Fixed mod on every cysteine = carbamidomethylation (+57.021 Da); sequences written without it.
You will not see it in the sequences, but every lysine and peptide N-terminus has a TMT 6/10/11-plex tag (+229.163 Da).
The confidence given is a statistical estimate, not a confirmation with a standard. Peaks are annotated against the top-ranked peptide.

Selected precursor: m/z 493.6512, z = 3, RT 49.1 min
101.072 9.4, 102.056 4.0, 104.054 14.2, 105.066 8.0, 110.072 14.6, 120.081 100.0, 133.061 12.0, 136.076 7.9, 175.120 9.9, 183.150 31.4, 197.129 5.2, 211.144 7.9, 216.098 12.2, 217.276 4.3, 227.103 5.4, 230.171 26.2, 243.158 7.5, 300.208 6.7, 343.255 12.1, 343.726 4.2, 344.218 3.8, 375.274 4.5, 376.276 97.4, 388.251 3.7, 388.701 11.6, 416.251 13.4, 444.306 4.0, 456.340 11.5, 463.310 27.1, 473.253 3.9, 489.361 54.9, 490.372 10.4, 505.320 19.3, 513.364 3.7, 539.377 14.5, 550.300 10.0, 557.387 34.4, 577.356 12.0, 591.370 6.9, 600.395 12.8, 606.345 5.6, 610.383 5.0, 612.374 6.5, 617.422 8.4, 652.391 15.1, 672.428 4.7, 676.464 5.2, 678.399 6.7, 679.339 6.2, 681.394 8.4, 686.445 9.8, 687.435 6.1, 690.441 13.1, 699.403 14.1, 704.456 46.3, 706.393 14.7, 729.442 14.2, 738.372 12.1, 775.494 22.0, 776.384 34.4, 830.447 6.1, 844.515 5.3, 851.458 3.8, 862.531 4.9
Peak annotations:
101.072 → immonium Q
120.081 → immonium F
216.098 → internal SQ
230.171 → tag ion
343.255 → b1
343.726 → y4-H2O 2+
344.218 → y4-NH3 2+
376.276 → y1
388.251 → y5 2+
456.340 → b2
489.361 → y2
539.377 → b3-H2O
557.387 → b3
600.395 → y3-NH3
617.422 → y3
676.464 → a4
686.445 → b4-H2O
704.456 → b4
775.494 → b5
844.515 → b6-H2O
862.531 → b6
Match: LLTFASQLK (prob. 0.99)
Molecular formula: C64[13C]8H121N13[15N]2O17; Matched intensity: 53%; Backbone bonds with an ion: 8 of 8; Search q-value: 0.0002
Likely also present: WPVSMFEK (3+), giving y2 505.320, b3 612.374, y3 652.391, b4 699.403, b5 830.447

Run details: Taxonomy: Rattus norvegicus. Proteins were subjected to digestion with trypsin. MS/MS on Q Exactive HF, fragmentation by HCD.